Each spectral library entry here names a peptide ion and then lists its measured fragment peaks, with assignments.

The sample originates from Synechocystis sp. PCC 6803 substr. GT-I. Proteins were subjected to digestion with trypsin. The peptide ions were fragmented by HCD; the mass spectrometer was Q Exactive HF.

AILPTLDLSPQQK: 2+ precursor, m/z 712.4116
101.071 2 immonium Q
129.102 4 y1-H2O
130.086 2 y1-NH3
136.076 5
147.113 6 y1
157.134 53 a2
171.113 14 internal PT-CO
181.097 8 internal PT-H2O
183.149 4 internal LP-CO
185.129 100 b2
187.144 3 internal TL-CO
199.108 22 internal PT
211.144 4 internal LP
215.139 2 internal TL
226.119 4 internal PQ
253.191 6
257.161 3 y2-H2O
258.145 4 y2-NH3
275.171 8 y2
280.202 2 b3-H2O
282.181 2
294.181 10 internal LPT-H2O
298.212 14 b3
312.192 7 internal LPT
330.165 2 internal TLD
350.134 2
354.177 5 internal PQQ
383.229 2
386.203 2 y3-NH3
403.231 2 y3
409.208 2
427.219 17 internal PTLD
441.209 2 internal SPQQ
478.303 2 b5-H2O
482.273 2 y4-H2O
483.255 4 y4-NH3
496.314 2 b5
500.283 54 y4
506.277 2 y9-H2O++
512.308 2
518.257 2
522.293 2
540.303 7 internal PTLDL
554.803 5 y10-H2O++
563.809 84 y10++
569.305 2 y5-H2O
587.315 29 y5
609.325 4
611.345 3 y11-H2O++
620.351 18 y11++
627.335 7 internal PTLDLS
700.399 22 y6
718.373 2
815.426 34 y7
852.446 2
876.442 2
928.510 29 y8
980.504 2
1011.547 2 y9-H2O
1029.558 23 y9
1039.542 6
1108.600 5 y10-H2O
1126.611 83 y10
1239.696 6 y11
Certainty: 99%